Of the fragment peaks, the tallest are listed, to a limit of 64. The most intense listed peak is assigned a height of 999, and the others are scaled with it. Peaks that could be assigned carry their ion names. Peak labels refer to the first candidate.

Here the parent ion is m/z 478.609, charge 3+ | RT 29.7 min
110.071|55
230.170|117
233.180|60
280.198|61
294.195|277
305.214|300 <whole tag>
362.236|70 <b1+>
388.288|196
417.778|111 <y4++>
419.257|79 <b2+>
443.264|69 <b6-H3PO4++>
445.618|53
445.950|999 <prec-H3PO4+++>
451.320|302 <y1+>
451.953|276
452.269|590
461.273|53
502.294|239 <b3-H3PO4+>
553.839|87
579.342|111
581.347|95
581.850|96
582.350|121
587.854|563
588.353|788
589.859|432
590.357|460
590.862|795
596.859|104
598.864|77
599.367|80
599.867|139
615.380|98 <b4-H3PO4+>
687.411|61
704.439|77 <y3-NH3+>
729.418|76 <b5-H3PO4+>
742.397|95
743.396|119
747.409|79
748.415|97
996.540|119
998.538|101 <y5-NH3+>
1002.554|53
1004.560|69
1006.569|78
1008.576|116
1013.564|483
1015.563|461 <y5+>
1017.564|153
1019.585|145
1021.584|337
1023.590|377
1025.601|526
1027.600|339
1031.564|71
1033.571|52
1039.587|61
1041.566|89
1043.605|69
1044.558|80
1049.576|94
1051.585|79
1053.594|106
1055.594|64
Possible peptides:
  [TMTpro]-GGT[Phospho]LNRK[TMTpro] | 99%
Monoisotopic mass: 1432.8049 Da
Share of listed intensity explained: 24%
Bond coverage: 4 of 6
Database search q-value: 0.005
From protein: Rho GTPase-activating protein 17 (ARHGAP17, Q68EM7)
Observed mass: 1432.805 Da
Stretches of unproven order: L4-R6

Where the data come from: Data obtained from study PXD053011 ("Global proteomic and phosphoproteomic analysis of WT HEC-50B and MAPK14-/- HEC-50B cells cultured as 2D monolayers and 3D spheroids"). Species: Homo sapiens. Experimental condition: strain: HEC-50B; material: cells; time: 12 days culture; extract: phosphopeptides (Fe-NTA enrichment); mixed conditions: wild type and MAPK14 knockout, 2D monolayer and 3D spheroid; fraction: 4. Proteolysis was carried out with trypsin. Spectra from Orbitrap Exploris 480, fragmentation method HCD.